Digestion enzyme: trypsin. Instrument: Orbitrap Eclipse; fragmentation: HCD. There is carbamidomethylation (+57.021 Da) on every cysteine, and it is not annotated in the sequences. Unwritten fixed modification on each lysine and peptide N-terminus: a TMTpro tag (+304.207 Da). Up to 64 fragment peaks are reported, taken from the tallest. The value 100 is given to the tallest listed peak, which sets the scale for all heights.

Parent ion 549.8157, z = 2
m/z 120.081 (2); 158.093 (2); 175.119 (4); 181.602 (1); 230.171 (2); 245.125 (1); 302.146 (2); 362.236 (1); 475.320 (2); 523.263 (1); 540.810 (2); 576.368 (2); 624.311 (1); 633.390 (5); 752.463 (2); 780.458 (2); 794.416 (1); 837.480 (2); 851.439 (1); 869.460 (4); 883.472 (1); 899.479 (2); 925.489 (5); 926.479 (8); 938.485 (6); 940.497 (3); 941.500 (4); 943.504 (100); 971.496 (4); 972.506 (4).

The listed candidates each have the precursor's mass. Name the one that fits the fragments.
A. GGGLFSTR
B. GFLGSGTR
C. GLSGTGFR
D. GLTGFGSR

D fits best. b and y ions matched in the spectrum: 2 for A, 2 for B, 4 for C and 9 for D.

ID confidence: almost certain, 99%
Ions assigned:
| m/z | ion |
|---|---|
| 633.390 | b4 |
| 175.119 | y1 |
| 780.458 | b5 |
| 837.480 | b6 |
| 120.081 | imm. F |
| 302.146 | y3-NH3 |
| 158.093 | y1-NH3 |
| 540.810 | parent-H2O(2+) |
| 475.320 | b2 |
| 752.463 | a5 |
| 576.368 | b3 |
| 624.311 | y6 |
| 523.263 | y5 |
| 362.236 | b1 |
| 245.125 | y2-NH3 |